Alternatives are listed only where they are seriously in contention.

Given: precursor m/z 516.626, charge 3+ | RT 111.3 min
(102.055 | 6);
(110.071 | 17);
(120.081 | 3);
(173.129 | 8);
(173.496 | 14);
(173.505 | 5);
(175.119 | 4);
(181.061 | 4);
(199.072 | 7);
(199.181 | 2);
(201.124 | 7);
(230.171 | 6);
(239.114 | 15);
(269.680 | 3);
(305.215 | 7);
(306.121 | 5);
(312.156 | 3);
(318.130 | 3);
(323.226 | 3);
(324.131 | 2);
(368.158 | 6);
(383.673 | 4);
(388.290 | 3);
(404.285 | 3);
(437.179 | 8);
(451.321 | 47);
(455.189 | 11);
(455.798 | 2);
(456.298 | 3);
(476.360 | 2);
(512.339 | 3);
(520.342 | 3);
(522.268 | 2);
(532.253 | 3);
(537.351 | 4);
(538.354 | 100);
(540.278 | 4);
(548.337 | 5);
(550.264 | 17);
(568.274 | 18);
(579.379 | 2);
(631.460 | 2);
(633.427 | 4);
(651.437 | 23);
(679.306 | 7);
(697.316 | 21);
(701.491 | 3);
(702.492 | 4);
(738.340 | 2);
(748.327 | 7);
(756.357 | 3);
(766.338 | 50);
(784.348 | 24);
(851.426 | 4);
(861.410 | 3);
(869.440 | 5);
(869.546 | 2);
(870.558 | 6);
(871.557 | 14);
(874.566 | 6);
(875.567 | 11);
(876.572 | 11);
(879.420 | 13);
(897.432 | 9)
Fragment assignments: 538.354 y2, 766.338 b7-H2O, 451.321 y1, 784.348 b7, 651.437 y3, 697.316 b6, 568.274 b5, 550.264 b5-H2O, 110.071 Imm-H, 239.114 b2, 879.420 b8-H2O, 455.189 b4, 897.432 b8, 437.179 b4-H2O, 173.129 internal SL-CO, 201.124 internal SL, 679.306 b6-H2O, 305.215 tag ion, 102.055 Imm-E, 368.158 b3, 869.440 a8, 383.673 b7-H2O^2+, 540.278 b10-H2O^2+, 633.427 y3-H2O, 756.357 a7, 520.342 y2-H2O, 318.130 internal TES, 269.680 y2^2+
Best match: HTESLESLLSK[TMTpro]
Confidence in the match: high
Mods: a TMTpro tag on K11; Molecular formula: C61[13C]7H115N15[15N]2O23; Calculated mass: 1546.8527 Da; Matched intensity: 73%; Bonds covered: 9 of 10; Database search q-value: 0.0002; Source protein: Cytoskeleton-associated protein 4 (Ckap4, Q8BMK4); Residues: 410-420; Species: Mus musculus; Observed mass: 1546.856 Da; Stretches of unproven order: H1-T2

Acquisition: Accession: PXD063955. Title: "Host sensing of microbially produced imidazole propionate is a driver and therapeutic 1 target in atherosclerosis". Sample: Mus musculus. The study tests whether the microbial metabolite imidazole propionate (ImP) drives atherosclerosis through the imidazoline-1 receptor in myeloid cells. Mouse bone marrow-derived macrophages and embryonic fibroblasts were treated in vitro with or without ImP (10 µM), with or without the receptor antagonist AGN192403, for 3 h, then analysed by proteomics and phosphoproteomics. The enzyme used for digestion was trypsin. For these measurements the instrument was Orbitrap Fusion and fragmentation was done by HCD.